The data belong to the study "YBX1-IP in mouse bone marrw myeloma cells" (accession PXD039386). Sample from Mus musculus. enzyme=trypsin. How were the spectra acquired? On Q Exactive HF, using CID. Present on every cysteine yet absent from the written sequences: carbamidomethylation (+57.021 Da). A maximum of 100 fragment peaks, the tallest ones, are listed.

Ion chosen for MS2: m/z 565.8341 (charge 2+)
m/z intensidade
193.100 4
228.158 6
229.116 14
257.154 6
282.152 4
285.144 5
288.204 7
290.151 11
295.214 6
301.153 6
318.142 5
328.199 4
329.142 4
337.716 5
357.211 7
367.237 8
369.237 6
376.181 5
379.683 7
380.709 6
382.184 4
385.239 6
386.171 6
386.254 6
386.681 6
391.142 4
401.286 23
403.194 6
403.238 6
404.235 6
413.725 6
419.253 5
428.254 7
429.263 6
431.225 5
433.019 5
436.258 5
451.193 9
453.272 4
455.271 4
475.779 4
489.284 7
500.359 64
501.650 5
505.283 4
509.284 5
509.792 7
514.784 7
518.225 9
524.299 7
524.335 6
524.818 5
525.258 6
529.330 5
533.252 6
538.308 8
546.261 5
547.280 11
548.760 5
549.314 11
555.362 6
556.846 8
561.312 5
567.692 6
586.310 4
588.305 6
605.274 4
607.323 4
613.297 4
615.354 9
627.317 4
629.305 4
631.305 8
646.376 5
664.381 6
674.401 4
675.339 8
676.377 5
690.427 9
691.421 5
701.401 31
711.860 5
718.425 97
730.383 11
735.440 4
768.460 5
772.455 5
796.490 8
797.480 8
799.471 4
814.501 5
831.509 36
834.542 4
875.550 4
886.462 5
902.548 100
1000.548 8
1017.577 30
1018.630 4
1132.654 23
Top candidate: LDALW[Dioxidation]VLLR
Reliability: 90%
Competing matches: none
Modifications: dioxidation on W5 | Chemical formula: C53H87N13O14 | Theoretical neutral mass: 1129.6495 Da | Intensity explained: 47% | Organism: Mus musculus | Observed mass: 1129.654 Da
Annotated peaks:
* 229.116 = b2
* 288.204 = y2
* 401.286 = y3
* 500.359 = y4
* 509.284 = y8++
* 518.225 = DALW[Dioxidation] internal
* 613.297 = b5-H2O
* 631.305 = b5
* 701.401 = y5-NH3
* 718.425 = y5
* 730.383 = b6
* 831.509 = y6
* 902.548 = y7
* 1000.548 = y8-NH3
* 1017.577 = y8